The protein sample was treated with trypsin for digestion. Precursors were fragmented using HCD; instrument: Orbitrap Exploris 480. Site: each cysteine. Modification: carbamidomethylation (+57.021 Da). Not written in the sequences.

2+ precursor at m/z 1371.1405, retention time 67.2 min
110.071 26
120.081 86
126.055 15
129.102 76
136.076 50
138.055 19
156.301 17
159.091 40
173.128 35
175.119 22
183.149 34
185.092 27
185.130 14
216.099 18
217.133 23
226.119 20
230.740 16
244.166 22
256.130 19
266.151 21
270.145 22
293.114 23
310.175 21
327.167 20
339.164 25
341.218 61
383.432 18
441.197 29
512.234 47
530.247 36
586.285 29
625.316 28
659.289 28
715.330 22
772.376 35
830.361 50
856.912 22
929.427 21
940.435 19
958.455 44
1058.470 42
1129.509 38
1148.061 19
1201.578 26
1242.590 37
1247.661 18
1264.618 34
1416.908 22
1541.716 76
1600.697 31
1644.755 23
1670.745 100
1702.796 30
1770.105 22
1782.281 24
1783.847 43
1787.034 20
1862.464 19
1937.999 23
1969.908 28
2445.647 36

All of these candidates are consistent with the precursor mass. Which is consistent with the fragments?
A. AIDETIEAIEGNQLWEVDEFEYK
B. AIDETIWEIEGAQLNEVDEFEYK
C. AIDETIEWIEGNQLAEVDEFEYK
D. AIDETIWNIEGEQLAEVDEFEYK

C. Number of matched b and y ions: 10 for A, 12 for B, 16 for C and 10 for D.

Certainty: 0.99
Peaks accounted for:
310.18 y2
586.29 y4
715.33 y5
830.36 y6
929.43 y7
1058.47 y8
1129.51 y9
1242.59 y10
1541.72 y13
1670.75 y14
1783.85 y15
1969.91 y16
185.13 b2
530.25 b5
772.38 b7
958.46 b8
129.10 y1-H2O
1148.06 y19-H2O++
512.23 b5-H2O
625.32 b6-H2O
940.44 b8-H2O
293.11 int(EY)
120.08 immonium F
136.08 immonium Y
159.09 immonium W